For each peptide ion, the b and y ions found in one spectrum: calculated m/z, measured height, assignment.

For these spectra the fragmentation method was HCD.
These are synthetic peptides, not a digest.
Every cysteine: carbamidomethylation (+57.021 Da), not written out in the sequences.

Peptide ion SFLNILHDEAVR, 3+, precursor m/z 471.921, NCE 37
[175.119,29] <y1>
[235.108,26] <b2>
[274.187,2] <y2>
[345.224,17] <y3>
[363.680,63] <y6(2+)>
[420.222,17] <y7(2+)>
[474.267,45] <y4>
[476.764,3] <y8(2+)>
[533.786,9] <y9(2+)>
[589.294,62] <y5>
[726.353,100] <y6>
[839.437,67] <y7>
[952.521,12] <y8>
[1066.564,6] <y9>

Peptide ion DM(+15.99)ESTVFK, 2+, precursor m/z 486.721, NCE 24
[147.113,21] <y1>
[263.070,32] <b2>
[294.181,31] <y2>
[392.112,9] <b3>
[393.250,6] <y3>
[429.207,25] <y7(2+)>
[479.144,3] <b4>
[494.297,10] <y4>
[580.192,2] <b5>
[581.329,36] <y5>
[679.260,3] <b6>
[710.372,100] <y6>
[826.329,2] <b7>
[857.407,21] <y7>

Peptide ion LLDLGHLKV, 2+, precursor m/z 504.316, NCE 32
[118.086,7] <y1>
[227.175,26] <b2>
[246.181,11] <y2>
[333.719,5] <y6(2+)>
[342.202,20] <b3>
[359.265,6] <y3>
[391.232,6] <y7(2+)>
[447.774,10] <y8(2+)>
[496.324,8] <y4>
[553.346,20] <y5>
[649.367,12] <b6>
[666.430,22] <y6>
[781.457,100] <y7>
[894.541,26] <y8>

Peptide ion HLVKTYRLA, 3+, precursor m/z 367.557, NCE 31
[203.139,3] <y2>
[239.660,2] <b4(2+)>
[251.150,87] <b2>
[261.655,1] <y4(2+)>
[290.184,10] <b5(2+)>
[312.179,5] <y5(2+)>
[350.219,33] <b3>
[359.240,27] <y3>
[376.227,8] <y6(2+)>
[425.761,3] <y7(2+)>
[449.767,3] <b7(2+)>
[478.314,6] <b4>
[482.303,4] <y8(2+)>
[506.309,3] <b8(2+)>
[522.303,100] <y4>
[623.351,72] <y5>
[751.446,13] <y6>
[850.515,1] <y7>

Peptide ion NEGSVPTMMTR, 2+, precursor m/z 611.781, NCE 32
[175.119,16] <y1>
[244.093,25] <b2>
[276.167,2] <y2>
[301.114,6] <b3>
[368.678,7] <y6(2+)>
[388.146,7] <b4>
[407.207,2] <y3>
[538.248,2] <y4>
[639.295,3] <y5>
[736.348,100] <y6>
[835.416,12] <y7>
[922.448,10] <y8>
[979.470,41] <y9>

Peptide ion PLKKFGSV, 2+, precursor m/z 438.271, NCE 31
[118.086,18] <y1>
[205.118,11] <y2>
[211.144,19] <b2>
[262.140,2] <y3>
[339.239,3] <b3>
[379.732,11] <b7(2+)>
[389.745,9] <y7(2+)>
[409.208,6] <y4>
[467.334,3] <b4>
[537.303,43] <y5>
[614.402,2] <b5>
[665.398,100] <y6>
[671.424,3] <b6>
[758.456,2] <b7>
[778.482,52] <y7>

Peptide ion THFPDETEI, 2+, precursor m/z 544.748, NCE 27
[132.102,89] <y1>
[239.114,27] <b2>
[261.145,25] <y2>
[362.192,6] <y3>
[364.156,5] <b6(2+)>
[386.182,63] <b3>
[414.680,9] <b7(2+)>
[598.262,20] <b5>
[727.305,56] <b6>
[828.352,51] <b7>
[957.395,100] <b8>

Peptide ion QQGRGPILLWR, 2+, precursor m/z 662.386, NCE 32
[175.119,100] <y1>
[257.124,9] <b2>
[314.146,2] <b3>
[361.198,26] <y2>
[369.206,4] <b7(2+)>
[399.255,4] <y6(2+)>
[425.748,14] <b8(2+)>
[470.247,17] <b4>
[474.282,25] <y3>
[482.290,5] <b9(2+)>
[505.817,2] <y8(2+)>
[527.268,6] <b5>
[534.327,11] <y9(2+)>
[587.366,24] <y4>
[598.357,10] <y10(2+)>
[700.450,4] <y5>
[737.405,12] <b7>
[797.503,22] <y6>
[850.489,25] <b8>
[854.525,59] <y7>
[963.573,42] <b9>
[1067.647,2] <y9>
[1149.653,30] <b10>

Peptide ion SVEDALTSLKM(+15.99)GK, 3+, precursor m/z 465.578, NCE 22
[187.108,14] <b2>
[390.718,1] <y7(2+)>
[447.260,2] <y8(2+)>
[482.778,4] <y9(2+)>
[540.292,11] <y10(2+)>
[596.300,7] <b11(2+)>
[604.813,100] <y11(2+)>
[654.347,2] <y12(2+)>
[679.381,1] <y6>
[780.428,2] <y7>

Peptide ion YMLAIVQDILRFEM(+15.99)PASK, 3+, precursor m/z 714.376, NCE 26
[147.113,4] <y1>
[234.145,4] <y2>
[295.111,54] <b2>
[402.235,10] <y4>
[408.195,22] <b3>
[479.232,14] <b4>
[549.270,3] <y5>
[592.316,5] <b5>
[604.329,4] <y10(2+)>
[661.842,4] <y11(2+)>
[691.385,2] <b6>
[725.872,19] <y12(2+)>
[775.406,57] <y13(2+)>
[825.381,2] <y7>
[831.948,54] <y14(2+)>
[867.466,72] <y15(2+)>
[924.008,100] <y16(2+)>
[989.529,10] <y17(2+)>

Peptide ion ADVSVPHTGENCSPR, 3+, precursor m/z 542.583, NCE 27
[187.071,13] <b2>
[286.140,5] <b3>
[359.204,1] <y3>
[373.172,1] <b4>
[529.228,10] <y9(2+)>
[577.754,100] <y10(2+)>
[627.288,15] <y11(2+)>
[633.277,1] <y5>
[670.804,53] <y12(2+)>
[720.338,38] <y13(2+)>
[777.852,13] <y14(2+)>
[819.341,6] <y7>
[920.389,10] <y8>
[1057.448,3] <y9>
[1154.501,7] <y10>

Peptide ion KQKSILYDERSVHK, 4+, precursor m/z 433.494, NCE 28
[147.113,26] <y1>
[192.124,2] <y3(2+)>
[257.161,5] <b2>
[284.172,7] <y2>
[293.190,6] <b5(2+)>
[313.690,4] <y5(2+)>
[345.174,3] <y8(3+)>
[349.732,4] <b6(2+)>
[369.201,56] <b9(3+)>
[378.212,100] <y6(2+)>
[382.868,6] <y9(3+)>
[385.256,7] <b3>
[421.235,3] <b10(3+)>
[435.725,23] <y7(2+)>
[470.272,4] <y4>
[488.777,24] <b8(2+)>
[492.272,3] <y12(3+)>
[517.257,96] <y8(2+)>
[528.955,10] <b13(3+)>
[534.958,28] <y13(3+)>
[573.799,92] <y9(2+)>
[585.372,11] <b5>
[630.341,8] <y10(2+)>
[673.857,7] <y11(2+)>
[698.456,3] <b6>
[724.399,9] <b12(2+)>
[737.904,2] <y12(2+)>
[755.416,2] <y6>
[870.443,4] <y7>
[976.546,2] <b8>

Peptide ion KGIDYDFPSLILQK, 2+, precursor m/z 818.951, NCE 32
[147.113,47] <y1>
[186.124,14] <b2>
[275.171,62] <y2>
[299.208,30] <b3>
[388.255,100] <y3>
[414.235,52] <b4>
[420.200,2] <b7(2+)>
[468.727,4] <b8(2+)>
[501.340,33] <y4>
[512.243,10] <b9(2+)>
[568.785,5] <b10(2+)>
[577.298,20] <b5>
[614.424,9] <y5>
[625.327,7] <b11(2+)>
[692.325,44] <b6>
[701.456,6] <y6>
[798.508,55] <y7>
[839.393,58] <b7>
[936.446,2] <b8>
[945.577,29] <y8>
[1023.478,33] <b9>
[1060.604,16] <y9>
[1136.562,91] <b10>
[1223.667,18] <y10>
[1249.646,64] <b11>
[1338.694,15] <y11>
[1362.730,27] <b12>
[1451.778,3] <y12>
[1490.789,6] <b13>
[1508.800,13] <y13>